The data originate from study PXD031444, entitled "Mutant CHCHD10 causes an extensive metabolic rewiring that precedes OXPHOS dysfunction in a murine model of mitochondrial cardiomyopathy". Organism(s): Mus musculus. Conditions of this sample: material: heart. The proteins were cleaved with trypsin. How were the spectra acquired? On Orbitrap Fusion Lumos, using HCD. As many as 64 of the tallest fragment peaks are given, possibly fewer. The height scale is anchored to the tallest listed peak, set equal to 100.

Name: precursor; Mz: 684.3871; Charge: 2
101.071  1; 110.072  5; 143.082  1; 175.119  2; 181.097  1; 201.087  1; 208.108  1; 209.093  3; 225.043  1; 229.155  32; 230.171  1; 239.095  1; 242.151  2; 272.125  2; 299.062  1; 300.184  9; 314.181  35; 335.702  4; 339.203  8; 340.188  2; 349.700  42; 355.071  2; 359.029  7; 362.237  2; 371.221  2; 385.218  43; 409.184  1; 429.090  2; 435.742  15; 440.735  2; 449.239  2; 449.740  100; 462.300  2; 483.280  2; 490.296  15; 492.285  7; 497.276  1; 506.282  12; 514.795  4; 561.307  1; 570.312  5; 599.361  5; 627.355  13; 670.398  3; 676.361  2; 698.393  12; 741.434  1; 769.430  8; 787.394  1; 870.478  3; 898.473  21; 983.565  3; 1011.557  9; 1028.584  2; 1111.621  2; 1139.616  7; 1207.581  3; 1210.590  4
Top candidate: [TMTpro]-GQHAAEIQPL, firm
Modified residues: a TMTpro tag on the N-terminus; Formula: C54[13C]7H99N15[15N]2O18; Precursor mass error: +4.9 ppm; Explained intensity: 67%; Bond coverage: 8 of 9; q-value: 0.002; Protein: Myoglobin (Mb, P04247); Location: 81-90; Organism: Mus musculus; Neutral mass: 1366.760 Da; Order not fixed by the main ion series: P9-L10
Annotation:
101.071  1 [imm Q]; 110.072  5 [imm H]; 143.082  1 [internal-AA]; 175.119  2 [none]; 181.097  1 [none]; 201.087  1 [internal-AE]; 208.108  1 [none]; 209.093  3 [none]; 225.043  1 [none]; 229.155  32 [y2]; 230.171  1 [none]; 239.095  1 [none]; 242.151  2 [internal-IQ]; 272.125  2 [internal-AAE]; 299.062  1 [none]; 300.184  9 [none]; 314.181  35 [none]; 335.702  4 [none]; 339.203  8 [y3-H2O]; 340.188  2 [y3-NH3]; 349.700  42 [none]; 355.071  2 [none]; 359.029  7 [none]; 362.237  2 [b1]; 371.221  2 [none]; 385.218  43 [b5++]; 409.184  1 [internal-HAAE]; 429.090  2 [none]; 435.742  15 [none]; 440.735  2 [b6-H2O++]; 449.239  2 [none]; 449.740  100 [b6++]; 462.300  2 [a2]; 483.280  2 [none]; 490.296  15 [b2]; 492.285  7 [none]; 497.276  1 [b7-H2O++]; 506.282  12 [b7++]; 514.795  4 [none]; 561.307  1 [b8-H2O++]; 570.312  5 [b8++]; 599.361  5 [a3]; 627.355  13 [b3]; 670.398  3 [a4]; 676.361  2 [none]; 698.393  12 [b4]; 741.434  1 [a5]; 769.430  8 [b5]; 787.394  1 [none]; 870.478  3 [a6]; 898.473  21 [b6]; 983.565  3 [a7]; 1011.557  9 [b7]; 1028.584  2 [none]; 1111.621  2 [a8]; 1139.616  7 [b8]; 1207.581  3 [none]; 1210.590  4 [none]